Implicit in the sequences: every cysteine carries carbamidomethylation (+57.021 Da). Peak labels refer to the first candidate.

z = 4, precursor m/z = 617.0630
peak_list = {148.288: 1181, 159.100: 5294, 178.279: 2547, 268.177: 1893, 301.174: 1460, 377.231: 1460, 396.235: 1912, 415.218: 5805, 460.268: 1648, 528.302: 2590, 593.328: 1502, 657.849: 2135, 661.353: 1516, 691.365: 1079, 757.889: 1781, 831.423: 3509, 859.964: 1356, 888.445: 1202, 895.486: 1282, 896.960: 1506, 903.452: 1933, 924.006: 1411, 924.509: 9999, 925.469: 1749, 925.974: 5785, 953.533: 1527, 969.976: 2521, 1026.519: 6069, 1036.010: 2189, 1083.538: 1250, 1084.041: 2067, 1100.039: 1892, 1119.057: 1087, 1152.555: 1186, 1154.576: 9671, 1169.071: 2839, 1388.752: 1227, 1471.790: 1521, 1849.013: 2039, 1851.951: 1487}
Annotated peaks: 159.100: z1, 268.177: c2, 301.174: z3, 396.235: c3, 415.218: z4, 528.302: z5, 593.328: c11++, 657.849: c12++, 661.353: c5, 691.365: z6, 757.889: c14++, 831.423: c15++, 888.445: c16++, 903.452: z17++, 969.976: c17++, 1026.519: c18++, 1036.010: z19++, 1083.538: c19++, 1084.041: c19++ M+1, 1100.039: z20++, 1119.057: c20++, 1152.555: z10, 1154.576: c21++
Interpretation: LHQQHVGLSPAEAEFNYLNAAR (0.99)
Monoisotopic mass: 2464.2248 Da
Error: -0.8 ppm
Share of listed intensity explained: 60%
Precursor neutral mass: 2464.223 Da

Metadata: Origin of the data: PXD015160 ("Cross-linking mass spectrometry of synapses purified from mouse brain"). Organism: Mus musculus. Conditions of this sample: material: hippocampal synaptosomes; treatment: DSSO cross-linking. The protease here was trypsin. Fragmentation was carried out by ETD, with LTQ Orbitrap as the instrument.